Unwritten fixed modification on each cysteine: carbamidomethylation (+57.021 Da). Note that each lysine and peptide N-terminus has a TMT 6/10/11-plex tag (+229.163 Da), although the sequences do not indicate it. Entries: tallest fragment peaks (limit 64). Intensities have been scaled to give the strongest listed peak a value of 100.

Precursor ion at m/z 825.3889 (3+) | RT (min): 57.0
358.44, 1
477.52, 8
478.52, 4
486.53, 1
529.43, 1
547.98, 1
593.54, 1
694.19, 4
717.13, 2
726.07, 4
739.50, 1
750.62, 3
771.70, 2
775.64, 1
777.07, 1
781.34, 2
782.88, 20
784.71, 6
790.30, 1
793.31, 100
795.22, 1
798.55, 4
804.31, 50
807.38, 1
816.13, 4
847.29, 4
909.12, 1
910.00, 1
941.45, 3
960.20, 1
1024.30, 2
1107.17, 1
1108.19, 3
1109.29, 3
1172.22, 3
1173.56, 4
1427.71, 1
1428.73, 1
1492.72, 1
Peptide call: M[Oxidation]TDTERDQIDQDAQIFM[Oxidation]R (prob. 90%)
Theoretical neutral mass: 2473.1416 Da
Mass error: +1.3 ppm
Share of listed intensity explained: 7%
Cleavages seen: 4 of 17
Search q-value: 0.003
Protein: Syntaxin-18 (STX18, Q9P2W9)
Position in protein: 88-105
Organism: Homo sapiens
Measured neutral mass: 2473.145 Da
Order not shown by the fragments: M1-D3, E5-D10, Q11-D12, A13-R18
Peak identities: [(694.19, "b4"), (726.07, "b10(2+)"), (847.29, "b12(2+)"), (941.45, "y15(2+)"), (1024.30, "y8")]

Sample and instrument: Sample origin: Homo sapiens. Sample conditions: run type: fraction series; material: hiPSC-derived pancreatic endocrine cells and adult pancreatic islets (mixed in TMT pool); extract: basic pH reversed-phase peptide fraction. The sample was digested using trypsin. Instrument used: Orbitrap Fusion. Fragmentation used: CID. MS2 resolution: low (0.5 m/z tolerance).